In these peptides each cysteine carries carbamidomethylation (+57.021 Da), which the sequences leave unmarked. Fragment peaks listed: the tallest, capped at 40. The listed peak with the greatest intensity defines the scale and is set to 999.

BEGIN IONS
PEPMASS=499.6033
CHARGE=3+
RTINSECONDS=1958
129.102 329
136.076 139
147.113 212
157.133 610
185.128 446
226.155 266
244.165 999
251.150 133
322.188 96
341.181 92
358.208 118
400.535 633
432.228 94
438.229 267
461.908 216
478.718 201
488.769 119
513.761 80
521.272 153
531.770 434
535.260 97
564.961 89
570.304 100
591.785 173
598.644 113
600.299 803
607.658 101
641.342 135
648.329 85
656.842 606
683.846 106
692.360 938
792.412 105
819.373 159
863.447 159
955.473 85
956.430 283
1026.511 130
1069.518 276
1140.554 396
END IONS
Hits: {"IALHARNAEYNPK": "firm, 99%"}
PTMs: none | Monoisotopic mass: 1495.7896 Da | Precursor error: -1.0 ppm | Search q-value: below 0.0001 | From protein: TATA-box-binding protein (LOC113497581, A0A7E5VXG6) | Protein's organism: Trichoplusia ni
Fragment assignments:
147.11 → y_1
244.17 → y_2
358.21 → y_3
521.27 → y_4
531.77 → y_9^2+
600.30 → y_10^2+
400.54 → y_10^3+
656.84 → y_11^2+
438.23 → y_11^3+
692.36 → y_12^2+
461.91 → y_12^3+
185.13 → b_2
488.77 → b_9^2+
570.30 → b_10^2+
129.10 → y_1-H2O
226.16 → y_2-H2O
341.18 → y_3-NH3
591.79 → y_10-NH3^2+
648.33 → y_11-NH3^2+
683.85 → y_12-NH3^2+
157.13 → a_2
251.15 → internal LH
322.19 → internal ALH
136.08 → Imm-Y

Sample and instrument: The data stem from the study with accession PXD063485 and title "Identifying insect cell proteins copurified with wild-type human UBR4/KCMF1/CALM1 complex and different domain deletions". Sample from Trichoplusia ni. The sample: strain: High Five cells; material: purified recombinant human UBR4/KCMF1/CALM1 complex with copurified insect proteins; extract: HisTrap affinity and size-exclusion purification. Enzyme used for proteolysis: trypsin. For these measurements the instrument was Orbitrap Exploris 480 and fragmentation was done by HCD.